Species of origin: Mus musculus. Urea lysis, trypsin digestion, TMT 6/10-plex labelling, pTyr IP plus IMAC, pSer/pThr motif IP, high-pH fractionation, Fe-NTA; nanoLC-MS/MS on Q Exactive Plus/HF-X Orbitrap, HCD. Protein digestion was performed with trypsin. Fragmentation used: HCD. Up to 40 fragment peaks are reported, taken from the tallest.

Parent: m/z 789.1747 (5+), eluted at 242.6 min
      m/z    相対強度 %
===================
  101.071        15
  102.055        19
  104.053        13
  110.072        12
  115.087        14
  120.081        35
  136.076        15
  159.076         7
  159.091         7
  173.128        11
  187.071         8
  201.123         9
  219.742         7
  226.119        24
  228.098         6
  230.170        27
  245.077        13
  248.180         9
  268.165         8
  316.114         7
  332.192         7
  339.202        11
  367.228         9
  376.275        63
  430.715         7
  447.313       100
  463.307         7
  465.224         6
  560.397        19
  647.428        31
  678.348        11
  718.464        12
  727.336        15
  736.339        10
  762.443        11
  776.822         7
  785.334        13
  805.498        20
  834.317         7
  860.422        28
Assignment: (tmt)-HLS(ph)NVS(ph)STGS(ph)IDMVDSPQLATLADEVSASLAK(tmt)
Probability: 30%
Other contenders: (tmt)-HLS(ph)NVS(ph)S(ph)TGSIDMVDSPQLATLADEVSASLAK(tmt) (25%); (tmt)-HLS(ph)NVS(ph)ST(ph)GSIDMVDSPQLATLADEVSASLAK(tmt) (15%); (tmt)-HLS(ph)NVSS(ph)TGS(ph)IDMVDSPQLATLADEVSASLAK(tmt) (10%)
Annotation for the leading candidate:
| m/z | ion |
|---|---|
| 101.071 | Q immonium |
| 102.055 | E immonium |
| 104.053 | M immonium |
| 110.072 | H immonium |
| 159.076 | TG internal |
| 173.128 | SL-CO internal |
| 187.071 | AD internal |
| 201.123 | SL internal |
| 226.119 | PQ internal |
| 230.170 | intact tag |
| 245.077 | DE internal |
| 316.114 | ADE internal |
| 332.192 | b4-H3PO4^2 |
| 339.202 | PQL internal |
| 367.228 | b1 |
| 376.275 | y1 |
| 430.715 | b5^2 |
| 447.313 | y2 |
| 465.224 | b6-H3PO4^2 |
| 560.397 | y3 |
| 647.428 | y4 |
| 718.464 | y5 |
| 762.443 | b5-H3PO4 |
| 785.334 | b12-H3PO4^2 |
| 805.498 | y6 |
| 834.317 | b12^2 |
| 860.422 | b5 |